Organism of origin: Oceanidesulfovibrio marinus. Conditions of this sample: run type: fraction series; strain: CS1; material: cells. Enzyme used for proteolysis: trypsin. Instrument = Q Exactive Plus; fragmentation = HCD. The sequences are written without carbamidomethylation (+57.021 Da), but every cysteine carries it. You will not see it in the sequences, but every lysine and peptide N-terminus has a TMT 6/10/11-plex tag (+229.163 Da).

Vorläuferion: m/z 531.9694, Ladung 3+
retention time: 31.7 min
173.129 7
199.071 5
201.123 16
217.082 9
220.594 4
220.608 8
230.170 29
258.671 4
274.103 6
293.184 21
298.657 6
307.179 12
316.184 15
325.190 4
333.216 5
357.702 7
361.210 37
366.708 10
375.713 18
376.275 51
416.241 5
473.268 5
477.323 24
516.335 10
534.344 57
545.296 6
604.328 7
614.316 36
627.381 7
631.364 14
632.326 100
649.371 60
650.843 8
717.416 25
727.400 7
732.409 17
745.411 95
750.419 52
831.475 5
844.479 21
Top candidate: MPSSIVTN(deam)GTK
Certainty: almost certain, 99%
Close rivals: none close
Precursor error: +0.9 ppm; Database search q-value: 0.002; Neutral mass: 1592.886 Da
Peak identities:
mz,ion
173.13,internal-SI-CO
199.07,internal-TN(deam)-H2O
201.12,internal-SI
217.08,internal-TN(deam)
230.17,cleaved tag
258.67,y3-H2O++
274.10,internal-TN(deam)G
316.18,y4-H2O++
325.19,y4++
333.22,a1
361.21,b1
366.71,y5-H2O++
375.71,y5++
376.28,y1
416.24,y6-H2O++
477.32,y2
516.34,y3-H2O
534.34,y3
545.30,b3
604.33,a4
614.32,b4-H2O
631.36,y4-H2O
632.33,b4
649.37,y4
717.42,a5
727.40,b5-H2O
732.41,y5-H2O
745.41,b5
750.42,y5
831.48,y6-H2O
844.48,b6